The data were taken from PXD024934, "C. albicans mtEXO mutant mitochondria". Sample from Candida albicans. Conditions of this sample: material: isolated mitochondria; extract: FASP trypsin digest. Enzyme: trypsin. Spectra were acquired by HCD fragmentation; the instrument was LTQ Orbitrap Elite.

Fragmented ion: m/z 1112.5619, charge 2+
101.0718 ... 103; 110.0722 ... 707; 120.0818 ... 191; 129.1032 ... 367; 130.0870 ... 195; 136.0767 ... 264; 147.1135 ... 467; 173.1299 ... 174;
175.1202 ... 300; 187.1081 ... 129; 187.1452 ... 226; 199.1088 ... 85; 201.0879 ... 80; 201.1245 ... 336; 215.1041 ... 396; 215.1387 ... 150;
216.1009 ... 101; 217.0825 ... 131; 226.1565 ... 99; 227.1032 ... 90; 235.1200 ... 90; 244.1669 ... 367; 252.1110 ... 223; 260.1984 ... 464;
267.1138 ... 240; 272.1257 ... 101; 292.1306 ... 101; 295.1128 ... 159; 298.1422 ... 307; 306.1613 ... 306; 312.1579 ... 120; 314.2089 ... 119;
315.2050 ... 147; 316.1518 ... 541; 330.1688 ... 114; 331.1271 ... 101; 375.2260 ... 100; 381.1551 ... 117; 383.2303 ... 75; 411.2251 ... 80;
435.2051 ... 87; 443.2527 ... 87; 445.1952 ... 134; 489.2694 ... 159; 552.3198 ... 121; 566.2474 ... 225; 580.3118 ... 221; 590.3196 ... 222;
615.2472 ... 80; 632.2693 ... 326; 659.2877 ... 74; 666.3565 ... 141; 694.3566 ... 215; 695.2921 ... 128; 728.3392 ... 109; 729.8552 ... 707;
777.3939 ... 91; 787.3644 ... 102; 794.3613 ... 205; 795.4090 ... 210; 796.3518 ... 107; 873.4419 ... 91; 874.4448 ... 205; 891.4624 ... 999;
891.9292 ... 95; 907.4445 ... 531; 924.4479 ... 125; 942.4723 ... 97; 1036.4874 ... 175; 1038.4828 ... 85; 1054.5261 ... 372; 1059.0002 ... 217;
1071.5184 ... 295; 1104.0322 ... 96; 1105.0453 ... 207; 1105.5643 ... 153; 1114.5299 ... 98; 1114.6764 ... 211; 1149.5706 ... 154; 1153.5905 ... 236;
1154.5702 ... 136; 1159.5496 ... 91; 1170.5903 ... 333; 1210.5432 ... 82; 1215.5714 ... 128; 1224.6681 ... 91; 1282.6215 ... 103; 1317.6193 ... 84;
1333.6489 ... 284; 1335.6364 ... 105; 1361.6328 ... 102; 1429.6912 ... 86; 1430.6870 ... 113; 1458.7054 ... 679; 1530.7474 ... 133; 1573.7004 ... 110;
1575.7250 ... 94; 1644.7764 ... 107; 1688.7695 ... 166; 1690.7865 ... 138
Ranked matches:
1) SLIEHNTFEVYPGFTNDLK [fairly high, 90%]
Mods: none
Calculated mass: 2223.0848 Da
Precursor error: +11.0 ppm
Backbone bonds with an ion: 15 of 18
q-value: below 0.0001
Neutral mass: 2223.109 Da
Stretches of unproven order: S1-L2, P12-F14
Fragment ions:
* 110.07 = immonium H
* 120.08 = immonium F
* 129.10 = y1-H2O
* 130.09 = y1-NH3
* 136.08 = immonium Y
* 147.11 = y1
* 173.13 = a2
* 201.12 = b2
* 260.20 = y2
* 314.21 = b3
* 331.13 = internal-TND
* 375.23 = y3
* 381.16 = internal-EHN
* 443.25 = b4
* 489.27 = y4
* 552.32 = a5
* 580.31 = b5
* 590.32 = y5
* 632.27 = internal-PGFTND
* 666.36 = a6
* 694.36 = b6
* 777.39 = b7-H2O
* 795.41 = b7
* 891.46 = y8
* 942.47 = b8
* 1054.53 = y9
* 1071.52 = b9
* 1104.03 = precursor-NH3++
* 1153.59 = y10
* 1170.59 = b10
* 1333.65 = b11
* 1530.75 = y13